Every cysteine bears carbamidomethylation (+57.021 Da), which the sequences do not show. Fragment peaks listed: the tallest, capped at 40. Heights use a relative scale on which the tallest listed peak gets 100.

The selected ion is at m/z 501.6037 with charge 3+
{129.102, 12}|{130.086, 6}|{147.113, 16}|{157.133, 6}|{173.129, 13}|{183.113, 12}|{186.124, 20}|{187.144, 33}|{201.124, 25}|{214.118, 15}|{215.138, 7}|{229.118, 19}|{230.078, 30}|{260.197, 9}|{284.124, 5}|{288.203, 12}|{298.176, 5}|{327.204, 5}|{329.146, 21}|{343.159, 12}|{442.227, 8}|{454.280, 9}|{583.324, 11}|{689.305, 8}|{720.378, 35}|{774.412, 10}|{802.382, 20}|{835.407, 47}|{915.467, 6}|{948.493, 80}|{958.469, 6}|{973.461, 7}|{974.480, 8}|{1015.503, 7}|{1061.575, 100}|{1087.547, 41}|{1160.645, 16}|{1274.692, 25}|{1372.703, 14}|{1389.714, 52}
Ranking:
  LDNVLLDHEGHIK - 99%
Molecular formula: C66H107N19O21
Monoisotopic mass: 1501.7889 Da
Precursor error: +0.3 ppm
Intensity explained: 72%
Bond coverage: 11 of 12
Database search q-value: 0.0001
Precursor neutral mass: 1501.789 Da
Peaks accounted for: 129.102 (y1-H2O+), 130.086 (y1-NH3+), 147.113 (y1+), 186.124 (internal-NV-CO), 201.124 (a2+), 214.118 (internal-NV), 229.118 (b2+), 230.078 (internal-DN), 260.197 (y2+), 327.204 (internal-NVL), 329.146 (internal-DNV), 343.159 (b3+), 442.227 (b4+), 454.280 (y4+), 583.324 (y5+), 720.378 (y6+), 835.407 (y7+), 948.493 (y8+), 1061.575 (y9+), 1160.645 (y10+), 1274.692 (y11+), 1389.714 (y12+)

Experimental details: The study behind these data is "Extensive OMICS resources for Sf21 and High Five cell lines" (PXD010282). Species in the dataset: Spodoptera frugiperda and Trichoplusia ni. Sample details: strain: High Five; material: cells; extract: tryptic peptides, high pH reversed-phase prefractionated; method: MaxQuant Andromeda peak list, HCD FTMS. Digestion was done with trypsin. Fragment peaks have been charge-reduced to 1+ wherever their charge could be determined.